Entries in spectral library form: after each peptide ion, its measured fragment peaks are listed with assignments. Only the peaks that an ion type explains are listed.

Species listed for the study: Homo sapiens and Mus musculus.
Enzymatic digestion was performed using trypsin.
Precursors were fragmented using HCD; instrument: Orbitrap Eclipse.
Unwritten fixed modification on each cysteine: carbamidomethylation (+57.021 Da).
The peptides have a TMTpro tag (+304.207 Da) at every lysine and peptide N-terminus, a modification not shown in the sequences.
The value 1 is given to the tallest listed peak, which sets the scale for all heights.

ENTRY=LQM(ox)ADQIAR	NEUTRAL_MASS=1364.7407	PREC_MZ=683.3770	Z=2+
m/z       RA        ion
-----------------------------
158.09    0.07      y1-NH3
175.12    0.35      y1
229.13    0.08      y2-NH3
246.16    0.08      y2
305.21    0.16      whole tag
359.24    0.05      y3
390.30    0.19      a1
418.30    0.33      b1
469.29    0.09      y4-H2O
470.27    0.09      y4-NH3
487.30    1.00      y4
518.36    0.12      a2
546.36    0.24      b2
585.30    0.04      y5-NH3
602.33    0.08      y5
629.39    0.07      b3-CH4SO
651.38    0.92      parent-CH4SO++
673.36    0.16      y6
700.43    0.06      b4-CH4SO
756.40    0.13      y7-CH4SO
815.46    0.21      b5-CH4SO
879.46    0.06      b5
884.46    0.17      y8-CH4SO
943.52    0.14      b6-CH4SO
1007.51   0.04      b6
Conf.: near certain